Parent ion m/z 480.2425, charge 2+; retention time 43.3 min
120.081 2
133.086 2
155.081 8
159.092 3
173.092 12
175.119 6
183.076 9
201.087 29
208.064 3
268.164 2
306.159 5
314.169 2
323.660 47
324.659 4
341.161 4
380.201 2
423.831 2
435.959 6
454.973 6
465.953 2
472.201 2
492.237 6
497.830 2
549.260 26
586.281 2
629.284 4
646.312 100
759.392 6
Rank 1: EALPGWMR
Confidence: 99%
Elemental formula: C43H66N12O11S | Neutral mass: 958.470 Da | Residues whose order the peaks leave open: E1-A2
Peak identities: 646.312 = y5, 323.660 = y5^2, 201.087 = b2, 549.260 = y4, 173.092 = a2, 183.076 = b2-18, 155.081 = internal PG, 492.237 = y3, 175.119 = y1, 759.392 = y6, 306.159 = y2, 341.161 = internal PGW, 629.284 = y5-17, 159.092 = imm(W), 268.164 = internal LPG, 314.169 = b3, 380.201 = y6^2, 472.201 = internal PGWM

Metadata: The sample was taken from Homo sapiens. The protein sample was treated with trypsin for digestion. Fragmentation | HCD.